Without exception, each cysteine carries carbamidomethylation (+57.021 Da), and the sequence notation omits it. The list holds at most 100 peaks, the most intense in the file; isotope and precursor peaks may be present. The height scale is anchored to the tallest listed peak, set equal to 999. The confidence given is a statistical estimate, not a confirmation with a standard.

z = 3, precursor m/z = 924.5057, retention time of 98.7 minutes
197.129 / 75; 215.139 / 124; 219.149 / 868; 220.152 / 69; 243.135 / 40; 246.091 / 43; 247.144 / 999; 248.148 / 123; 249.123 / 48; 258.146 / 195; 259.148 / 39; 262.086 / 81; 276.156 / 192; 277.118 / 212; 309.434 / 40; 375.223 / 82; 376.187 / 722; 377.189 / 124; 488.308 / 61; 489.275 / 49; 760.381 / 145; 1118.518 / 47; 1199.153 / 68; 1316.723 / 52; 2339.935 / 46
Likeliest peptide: VFEISTVSHEGLRPLTFALGELVEK
Probability: 0.90
Competing matches: none
PTMs: none | Elemental formula: C127H203N31O38 | Theoretical neutral mass: 2770.4905 Da | Explained intensity: 90% | Bonds covered: 6 of 24 | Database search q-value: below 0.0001 | Observed mass: 2770.495 Da | Residues the ladder does not order: V1-F2, S5-E21, E24-K25
Identified fragments: 247.144 (b(2)) | 219.149 (a(2)) | 376.187 (b(3)) | 277.118 (int FE) | 258.146 (y(2)-H2O) | 276.156 (y(2)) | 377.189 (b(3) iso1) | 215.139 (int LT) | 248.148 (b(2) iso1) | 375.223 (y(3)) | 197.129 (int LT-H2O) | 220.152 (a(2) iso1) | 1199.153 (b(22)(2+)) | 488.308 (y(4)) | 489.275 (b(4)) | 249.123 (int TF) | 243.135 (int EI) | 259.148 (y(2)-H2O iso1)

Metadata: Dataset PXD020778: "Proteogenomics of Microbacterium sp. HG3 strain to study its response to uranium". The sample is from Microbacterium sp. Proteolysis was carried out with trypsin. Instrument for these spectra: Q Exactive HF.